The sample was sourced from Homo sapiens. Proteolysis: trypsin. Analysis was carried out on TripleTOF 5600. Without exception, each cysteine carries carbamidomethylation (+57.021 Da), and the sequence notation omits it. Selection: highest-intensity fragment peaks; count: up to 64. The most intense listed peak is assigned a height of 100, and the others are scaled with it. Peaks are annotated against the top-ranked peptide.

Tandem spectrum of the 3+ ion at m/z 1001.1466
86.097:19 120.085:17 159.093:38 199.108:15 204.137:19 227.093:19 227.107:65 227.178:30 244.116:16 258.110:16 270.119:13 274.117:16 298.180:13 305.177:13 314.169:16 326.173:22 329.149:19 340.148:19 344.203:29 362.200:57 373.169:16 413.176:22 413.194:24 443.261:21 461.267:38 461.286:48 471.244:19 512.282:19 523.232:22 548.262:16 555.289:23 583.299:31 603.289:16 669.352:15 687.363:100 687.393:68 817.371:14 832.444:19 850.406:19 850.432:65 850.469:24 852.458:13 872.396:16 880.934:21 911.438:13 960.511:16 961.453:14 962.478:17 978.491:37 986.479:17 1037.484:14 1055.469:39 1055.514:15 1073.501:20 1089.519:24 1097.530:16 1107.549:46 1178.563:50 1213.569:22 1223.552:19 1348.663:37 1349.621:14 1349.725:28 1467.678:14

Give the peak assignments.
204.137 y2 +GK, 305.177 y3 +T, 362.200 y4 +G, 461.267 y5 +V, 687.363 y7 +PE, 850.432 y8 +Y, 978.491 y9 +Q, 1107.549 y10 +E, 1178.563 y11 +A, 1348.663 y13 +GL, 880.934 y16 2+ +PEW, 227.178 b2 +LL, 1055.469 b9, 1467.678 b12 +WPE, 669.352 y7-H2O, 961.453 y9-NH3, 1089.519 y10-H2O, 443.261 b4-H2O, 1037.484 b9-H2O, 1223.552 b10-H2O, 258.110 internal-EQ, 314.169 internal-LAE, 326.173 internal-PEV, 86.097 imm(L/I), 159.093 imm(W)

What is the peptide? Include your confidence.
LLFSAESFCWPEWGLAEQYPEVGTGK
Probability correct: 99%

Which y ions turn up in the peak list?
y2, y3, y4, y5, y7, y8, y9, y10, y11, y13 and y16.

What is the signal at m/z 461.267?
Ion: y5. m/z: 461.267. Corresponds to the last 5 residues (VGTGK), charge 1+.